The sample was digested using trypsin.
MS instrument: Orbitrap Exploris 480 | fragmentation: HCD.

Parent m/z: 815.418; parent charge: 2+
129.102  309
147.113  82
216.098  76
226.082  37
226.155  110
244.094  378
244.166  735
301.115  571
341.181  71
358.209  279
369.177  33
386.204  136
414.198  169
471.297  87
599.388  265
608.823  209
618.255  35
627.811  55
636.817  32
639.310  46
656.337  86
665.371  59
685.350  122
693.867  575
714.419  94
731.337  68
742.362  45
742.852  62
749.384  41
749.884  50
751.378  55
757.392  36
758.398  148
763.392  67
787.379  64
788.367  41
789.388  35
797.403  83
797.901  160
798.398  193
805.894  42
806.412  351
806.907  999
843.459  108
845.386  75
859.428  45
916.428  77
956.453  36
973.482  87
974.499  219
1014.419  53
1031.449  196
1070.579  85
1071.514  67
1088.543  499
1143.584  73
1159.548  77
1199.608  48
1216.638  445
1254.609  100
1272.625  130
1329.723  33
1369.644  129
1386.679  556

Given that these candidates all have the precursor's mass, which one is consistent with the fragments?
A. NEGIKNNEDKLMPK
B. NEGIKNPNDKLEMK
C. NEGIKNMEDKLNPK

Option: C; peptide: NEGIKNMEDKLNPK.

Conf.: near certain, 99%
Peaks accounted for: {"y1": 147.113, "y2": 244.166, "y3": 358.209, "y4": 471.297, "y5": 599.388, "y6": 714.419, "y7": 843.459, "y8": 974.499, "y9": 1088.543, "y10": 1216.638, "y10 2+": 608.823, "y11": 1329.723, "y11 2+": 665.371, "y13 2+": 758.398, "b2": 244.094, "b3": 301.115, "b4": 414.198, "b6": 656.337, "b7": 787.379, "b8": 916.428, "b9": 1031.449, "b10": 1159.548, "b11": 1272.625, "b11 2+": 636.817, "b12": 1386.679, "b13 2+": 742.362, "y1-H2O": 129.102, "y2-H2O": 226.155, "y3-NH3": 341.181, "y9-NH3": 1071.514, "y10-NH3": 1199.608, "y13-NH3 2+": 749.884, "b2-H2O": 226.082, "b6-NH3": 639.310, "b9-NH3": 1014.419, "b11-H2O": 1254.609, "b11-H2O 2+": 627.811, "b12-NH3": 1369.644, "a2": 216.098, "a4": 386.204, "precursor-H2O 2+": 806.412, "precursor-NH3 2+": 806.907}